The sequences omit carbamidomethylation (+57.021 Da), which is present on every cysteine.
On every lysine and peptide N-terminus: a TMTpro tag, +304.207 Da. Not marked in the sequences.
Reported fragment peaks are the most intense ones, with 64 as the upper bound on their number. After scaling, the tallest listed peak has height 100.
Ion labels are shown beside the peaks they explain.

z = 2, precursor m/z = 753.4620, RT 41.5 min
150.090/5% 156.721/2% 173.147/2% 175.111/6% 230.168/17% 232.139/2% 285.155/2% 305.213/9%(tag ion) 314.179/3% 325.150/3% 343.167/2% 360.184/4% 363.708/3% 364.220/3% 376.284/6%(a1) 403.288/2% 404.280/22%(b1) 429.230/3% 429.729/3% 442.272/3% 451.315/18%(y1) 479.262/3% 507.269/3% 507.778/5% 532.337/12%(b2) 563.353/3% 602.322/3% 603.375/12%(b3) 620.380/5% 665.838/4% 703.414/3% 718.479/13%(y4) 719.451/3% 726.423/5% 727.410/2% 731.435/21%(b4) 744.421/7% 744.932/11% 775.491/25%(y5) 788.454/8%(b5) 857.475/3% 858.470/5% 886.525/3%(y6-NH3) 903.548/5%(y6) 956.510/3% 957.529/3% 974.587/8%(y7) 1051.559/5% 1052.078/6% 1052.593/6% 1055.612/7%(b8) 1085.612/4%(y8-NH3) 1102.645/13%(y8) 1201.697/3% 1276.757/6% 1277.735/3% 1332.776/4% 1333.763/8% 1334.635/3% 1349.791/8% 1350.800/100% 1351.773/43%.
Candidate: VQAQGPGLK
Certainty: firm
Modifications: only the fixed ones
Formula: C55[13C]14H118N14[15N]4O18
Backbone bonds with an ion: 6 of 8
Neutral mass: 1504.909 Da

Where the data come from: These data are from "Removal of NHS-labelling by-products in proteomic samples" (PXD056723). Organisms in this study: Homo sapiens and Bos taurus. Recorded for this sample: strain: Expi293; material: cell line tryptic peptides; treatment: Tris quench. Proteins were cut into peptides with trypsin. Acquisition: HCD on Orbitrap Ascend.